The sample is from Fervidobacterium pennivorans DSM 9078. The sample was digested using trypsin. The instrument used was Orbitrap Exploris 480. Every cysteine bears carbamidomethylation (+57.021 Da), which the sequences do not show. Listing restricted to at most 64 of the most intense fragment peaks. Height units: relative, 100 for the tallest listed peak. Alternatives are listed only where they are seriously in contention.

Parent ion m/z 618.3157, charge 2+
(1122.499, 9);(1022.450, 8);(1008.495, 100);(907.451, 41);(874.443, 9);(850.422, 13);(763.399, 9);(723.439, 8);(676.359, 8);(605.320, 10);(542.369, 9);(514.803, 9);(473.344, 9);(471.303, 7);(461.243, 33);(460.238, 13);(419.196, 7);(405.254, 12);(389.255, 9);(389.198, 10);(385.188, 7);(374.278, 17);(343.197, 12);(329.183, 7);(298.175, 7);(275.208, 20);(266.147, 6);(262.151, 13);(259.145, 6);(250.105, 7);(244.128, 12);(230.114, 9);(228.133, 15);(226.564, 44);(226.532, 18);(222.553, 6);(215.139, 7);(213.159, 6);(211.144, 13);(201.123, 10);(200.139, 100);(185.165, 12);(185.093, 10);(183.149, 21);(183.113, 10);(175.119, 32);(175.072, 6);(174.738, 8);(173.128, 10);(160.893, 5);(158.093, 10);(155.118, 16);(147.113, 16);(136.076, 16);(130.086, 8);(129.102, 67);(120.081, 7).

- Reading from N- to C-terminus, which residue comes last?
  R, arginine.

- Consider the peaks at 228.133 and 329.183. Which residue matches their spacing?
  Delta = 101.050; match: threonine (T) (residue mass 101.048).

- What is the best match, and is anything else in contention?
  NITGSSATLESR
Confidence in the match: 0.99

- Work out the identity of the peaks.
  158.093: y(1)-NH3 | 175.119: y(1) | 200.139: a(2) | 228.133: b(2) | 262.151: y(2) | 329.183: b(3) | 605.320: y(5) | 676.359: y(6) | 763.399: y(7) | 850.422: y(8) | 907.451: y(9) | 1008.495: y(10)

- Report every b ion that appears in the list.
  b2 and b3.

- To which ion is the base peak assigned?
  m/z 1008.495, ion y(10), the last 10 residues (TGSSATLESR), charge 1+.

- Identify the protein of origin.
  Uncharacterized protein (Ferpe_1786, H9UE96), residues 119 to 130.